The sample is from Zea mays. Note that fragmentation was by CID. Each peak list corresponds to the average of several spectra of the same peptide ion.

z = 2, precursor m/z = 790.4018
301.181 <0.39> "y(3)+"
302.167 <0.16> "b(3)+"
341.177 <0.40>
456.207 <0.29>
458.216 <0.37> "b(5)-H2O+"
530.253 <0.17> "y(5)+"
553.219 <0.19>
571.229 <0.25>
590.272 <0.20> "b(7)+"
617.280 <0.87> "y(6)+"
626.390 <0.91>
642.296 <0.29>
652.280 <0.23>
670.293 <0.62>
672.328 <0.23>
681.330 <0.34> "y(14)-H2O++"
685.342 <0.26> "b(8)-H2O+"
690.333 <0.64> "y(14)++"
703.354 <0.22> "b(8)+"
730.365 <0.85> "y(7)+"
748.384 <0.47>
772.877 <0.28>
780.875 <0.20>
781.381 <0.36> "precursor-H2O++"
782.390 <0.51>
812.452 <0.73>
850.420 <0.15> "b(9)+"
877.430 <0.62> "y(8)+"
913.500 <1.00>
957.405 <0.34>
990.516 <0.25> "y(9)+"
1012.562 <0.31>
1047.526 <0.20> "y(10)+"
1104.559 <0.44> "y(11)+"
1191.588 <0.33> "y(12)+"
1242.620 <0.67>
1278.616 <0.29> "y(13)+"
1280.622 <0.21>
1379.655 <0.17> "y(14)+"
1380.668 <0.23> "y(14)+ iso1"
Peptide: TVTSSGGLFLSNDPGK [confident]
Modifications: none
Calculated mass: 1578.7890 Da
Bond coverage: 11 of 15
Order not shown by the fragments: T1-V2, N12-D13, P14-K16